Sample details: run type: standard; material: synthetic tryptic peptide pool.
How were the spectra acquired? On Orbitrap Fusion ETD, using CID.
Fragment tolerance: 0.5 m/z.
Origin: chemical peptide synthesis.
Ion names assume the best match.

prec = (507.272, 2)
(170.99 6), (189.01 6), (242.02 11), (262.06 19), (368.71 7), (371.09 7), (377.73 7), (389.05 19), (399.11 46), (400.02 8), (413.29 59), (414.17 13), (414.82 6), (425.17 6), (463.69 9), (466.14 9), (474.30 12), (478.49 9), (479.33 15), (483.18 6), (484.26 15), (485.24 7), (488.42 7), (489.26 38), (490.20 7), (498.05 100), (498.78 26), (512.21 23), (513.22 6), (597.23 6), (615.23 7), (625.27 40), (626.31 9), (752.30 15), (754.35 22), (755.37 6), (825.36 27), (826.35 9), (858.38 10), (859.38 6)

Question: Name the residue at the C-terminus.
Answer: Arginine (R).

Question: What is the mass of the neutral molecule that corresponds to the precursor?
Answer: 1012.529 Da [(m/z − 1.00728) × 2].

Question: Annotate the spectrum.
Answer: {"170.99": "b2-H2O", "189.01": "b2", "242.02": "b3-H2O", "262.06": "y2", "368.71": "y6-H2O++", "371.09": "b4-H2O", "377.73": "y6++", "389.05": "b4", "399.11": "y3", "400.02": "y3 isotope", "413.29": "y7++", "463.69": "y8++", "498.05": "prec-H2O++", "512.21": "y4", "513.22": "y4 isotope", "597.23": "b6-H2O", "615.23": "b6", "625.27": "y5", "626.31": "y5 isotope", "752.30": "b7", "754.35": "y6", "755.37": "y6 isotope", "825.36": "y7", "826.35": "y7 isotope"}

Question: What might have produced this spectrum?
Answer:
1. STAEILHSR: almost certain, 99%

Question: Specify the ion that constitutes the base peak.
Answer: That's prec-H2O++ at m/z 498.05, in other words the whole peptide after loss of water.